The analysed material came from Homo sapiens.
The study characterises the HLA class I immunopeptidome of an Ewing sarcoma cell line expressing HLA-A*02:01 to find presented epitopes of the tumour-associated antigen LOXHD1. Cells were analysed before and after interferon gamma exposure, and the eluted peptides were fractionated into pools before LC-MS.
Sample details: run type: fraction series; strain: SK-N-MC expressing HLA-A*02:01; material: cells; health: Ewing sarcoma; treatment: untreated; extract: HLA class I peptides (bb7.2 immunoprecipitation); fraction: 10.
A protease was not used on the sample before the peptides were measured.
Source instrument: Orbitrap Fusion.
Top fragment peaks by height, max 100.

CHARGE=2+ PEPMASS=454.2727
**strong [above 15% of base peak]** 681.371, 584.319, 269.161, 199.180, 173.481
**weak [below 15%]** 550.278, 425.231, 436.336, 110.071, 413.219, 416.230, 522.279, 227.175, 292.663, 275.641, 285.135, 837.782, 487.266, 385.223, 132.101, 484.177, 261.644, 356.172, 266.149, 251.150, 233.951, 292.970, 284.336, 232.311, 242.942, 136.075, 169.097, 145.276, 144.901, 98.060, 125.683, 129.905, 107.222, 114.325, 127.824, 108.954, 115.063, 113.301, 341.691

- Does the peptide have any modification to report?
  The answer is no.

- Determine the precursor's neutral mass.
  First m/z − 1.00728, then × 2: 906.531 Da.

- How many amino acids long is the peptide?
  8 residues long.

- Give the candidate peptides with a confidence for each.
  LLPPAFHL [high]

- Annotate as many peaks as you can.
  110.07 → imm H
132.10 → y1
169.10 → internal PA
199.18 → a2
227.18 → b2
251.15 → y2-H2O
266.15 → internal PPA
269.16 → y2
285.14 → internal FH
292.66 → y5 2+
356.17 → internal AFH
413.22 → internal PPAF
416.23 → y3
487.27 → y4
550.28 → internal PPAFH
584.32 → y5
681.37 → y6

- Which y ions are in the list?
  y1, y2, y3, y4, y5 and y6.

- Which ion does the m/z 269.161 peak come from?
  m/z 269.161 = y2; the last 2 residues (HL), charge 1+.

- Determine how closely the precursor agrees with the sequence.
  Taking 454.2736 as the calculated m/z, the error equals -2.1 ppm.

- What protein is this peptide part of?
  Cyanocobalamin reductase / alkylcobalamin dealkylase (MMACHC, Q9Y4U1), residues 34 to 41.